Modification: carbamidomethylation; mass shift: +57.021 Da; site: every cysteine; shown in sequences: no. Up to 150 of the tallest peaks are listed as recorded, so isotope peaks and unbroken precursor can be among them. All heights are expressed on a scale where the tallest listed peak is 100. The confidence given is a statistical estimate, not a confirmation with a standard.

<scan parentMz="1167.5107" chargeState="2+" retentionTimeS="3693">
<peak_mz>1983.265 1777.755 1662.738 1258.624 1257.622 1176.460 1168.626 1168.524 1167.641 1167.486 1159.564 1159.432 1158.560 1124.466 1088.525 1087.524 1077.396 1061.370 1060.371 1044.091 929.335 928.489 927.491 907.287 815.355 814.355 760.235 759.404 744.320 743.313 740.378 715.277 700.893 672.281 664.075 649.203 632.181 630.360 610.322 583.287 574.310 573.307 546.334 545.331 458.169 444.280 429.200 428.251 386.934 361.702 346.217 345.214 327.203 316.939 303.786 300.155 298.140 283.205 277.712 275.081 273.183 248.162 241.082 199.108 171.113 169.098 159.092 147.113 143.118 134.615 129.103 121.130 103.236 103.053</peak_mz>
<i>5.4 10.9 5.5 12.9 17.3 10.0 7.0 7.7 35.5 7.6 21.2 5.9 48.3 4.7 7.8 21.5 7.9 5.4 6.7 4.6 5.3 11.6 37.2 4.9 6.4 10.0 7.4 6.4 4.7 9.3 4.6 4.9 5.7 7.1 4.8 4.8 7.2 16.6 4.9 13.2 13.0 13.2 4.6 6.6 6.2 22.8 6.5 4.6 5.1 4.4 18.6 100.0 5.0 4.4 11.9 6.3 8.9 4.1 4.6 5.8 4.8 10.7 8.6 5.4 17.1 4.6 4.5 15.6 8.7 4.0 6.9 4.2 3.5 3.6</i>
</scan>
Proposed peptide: GLEEQDCNMVACPAEWVPTK (confidence 0.90)
Modifications: only the fixed ones | Bonds covered: 15 of 19 | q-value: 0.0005 | Protein match: A disintegrin and metalloproteinase with thrombospondin motifs 6-like (LOC116295527, A0A6P8I2U8) | Position in protein: 914-933 | Neutral mass: 2333.007 Da | Residues the ladder does not order: G1-L2, C7-M9, P13-A14
Assigned peaks:
129.10,y(1)-H2O
143.12,a(2)
147.11,y(1)
159.09,imm W
169.10,internal-PA
171.11,b(2)
199.11,internal-PT
248.16,y(2)
275.08,internal-CN
298.14,internal-PAE
300.16,b(3)
327.20,y(3)-H2O
345.21,y(3)
346.22,y(3) 13C
429.20,b(4)
444.28,y(4)
458.17,internal-CPAE
583.29,internal-PAEWV
630.36,y(5)
672.28,b(6)
759.40,y(6)
927.49,y(8)
928.49,y(8) 13C
929.34,b(8)-NH3
1060.37,b(9)-NH3
1061.37,b(9)-NH3 13C
1077.40,b(9)
1087.52,y(9)
1088.53,y(9) 13C
1158.56,y(10)
1159.43,b(10)-NH3
1159.56,y(10) 13C
1176.46,b(10)
1257.62,y(11)
1258.62,y(11) 13C
1662.74,y(14)
1777.76,y(15)

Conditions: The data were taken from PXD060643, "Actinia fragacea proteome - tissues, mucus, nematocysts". Derived from Actinia fragacea. Recorded for this sample: extract: SDT buffer protein extract, trypsin digest. The protease here was trypsin. Data were collected with HCD fragmentation on Q Exactive HF.